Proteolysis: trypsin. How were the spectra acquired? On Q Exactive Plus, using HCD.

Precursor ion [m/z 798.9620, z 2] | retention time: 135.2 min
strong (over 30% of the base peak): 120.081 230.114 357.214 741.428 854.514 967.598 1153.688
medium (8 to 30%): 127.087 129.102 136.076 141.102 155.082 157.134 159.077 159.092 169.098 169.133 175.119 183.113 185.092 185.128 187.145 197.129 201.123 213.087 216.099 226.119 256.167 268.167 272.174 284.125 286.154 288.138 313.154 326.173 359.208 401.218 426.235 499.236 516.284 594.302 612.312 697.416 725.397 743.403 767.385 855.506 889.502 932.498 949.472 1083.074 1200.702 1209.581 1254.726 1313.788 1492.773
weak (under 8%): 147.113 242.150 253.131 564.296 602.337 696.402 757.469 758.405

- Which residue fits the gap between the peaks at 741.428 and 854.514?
  Gap 113.086: leucine or isoleucine (L/I), residue mass 113.084.

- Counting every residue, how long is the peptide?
  Residues: 15.

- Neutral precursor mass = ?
  1595.909 Da. Working: subtract the proton mass 1.00728 from the m/z, then multiply by 2.

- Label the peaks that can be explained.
  y_1	175.119
y_2	272.174
y_3	359.208
y_7	741.428
y_8	854.514
y_9	967.598
y_10	1153.688
y_11	1254.726
b_2	159.077
b_3	230.114
b_7	743.403
b_5-H2O	426.235
b_6-H2O	612.312
b_7-H2O	725.397
internal AL-CO	157.134
internal SP	185.092
internal AL	185.128
internal AAL	256.167
internal TW	288.138
internal AALT	357.214
internal LTW	401.218
immonium W	159.092

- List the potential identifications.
  SAALTWLIPTLASPR
ID confidence: high, 99%
Next best: n/a

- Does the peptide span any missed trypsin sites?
  There are none.

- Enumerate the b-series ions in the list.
  b2, b3 and b7.

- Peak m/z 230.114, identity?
  Ion: b_3. m/z: 230.114. Corresponds to the first 3 residues (SAA), charge 1+.

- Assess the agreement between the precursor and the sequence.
  Since the calculated m/z is 798.9590, the error works out to +3.7 ppm.